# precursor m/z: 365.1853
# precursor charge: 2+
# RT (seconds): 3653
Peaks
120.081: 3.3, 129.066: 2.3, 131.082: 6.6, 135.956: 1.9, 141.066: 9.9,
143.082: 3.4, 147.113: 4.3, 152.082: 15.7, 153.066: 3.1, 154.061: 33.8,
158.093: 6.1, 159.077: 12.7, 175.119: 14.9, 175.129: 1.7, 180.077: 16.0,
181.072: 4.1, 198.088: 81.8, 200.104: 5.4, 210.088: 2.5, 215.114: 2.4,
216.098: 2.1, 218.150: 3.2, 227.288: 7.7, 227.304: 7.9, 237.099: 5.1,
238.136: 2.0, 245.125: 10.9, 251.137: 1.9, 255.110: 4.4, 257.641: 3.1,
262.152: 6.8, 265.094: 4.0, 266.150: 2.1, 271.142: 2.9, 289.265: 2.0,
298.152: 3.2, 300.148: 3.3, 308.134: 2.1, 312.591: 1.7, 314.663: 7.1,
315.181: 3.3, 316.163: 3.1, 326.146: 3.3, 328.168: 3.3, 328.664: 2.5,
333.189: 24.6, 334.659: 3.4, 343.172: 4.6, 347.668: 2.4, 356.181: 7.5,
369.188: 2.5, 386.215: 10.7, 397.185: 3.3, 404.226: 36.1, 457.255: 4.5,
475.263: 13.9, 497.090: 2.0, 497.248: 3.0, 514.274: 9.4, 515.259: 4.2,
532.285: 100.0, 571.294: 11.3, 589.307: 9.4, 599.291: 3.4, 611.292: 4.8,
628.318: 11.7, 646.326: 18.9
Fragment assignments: -
Matches: no confident match
Observed mass: 728.356 Da

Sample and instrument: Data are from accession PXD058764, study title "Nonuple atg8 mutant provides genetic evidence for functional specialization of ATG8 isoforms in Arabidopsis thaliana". Source species: Arabidopsis thaliana. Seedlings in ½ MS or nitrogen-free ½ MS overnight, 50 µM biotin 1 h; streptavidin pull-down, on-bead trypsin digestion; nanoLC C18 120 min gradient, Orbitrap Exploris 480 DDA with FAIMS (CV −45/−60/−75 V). Sample conditions: strain: Col-0; material: seedlings, 7-day-old; extract: streptavidin pull-down of biotinylated proteins, on-bead trypsin digest. The peptides come from proteins digested with trypsin. Spectra were acquired by HCD fragmentation; the instrument was Orbitrap Exploris 480.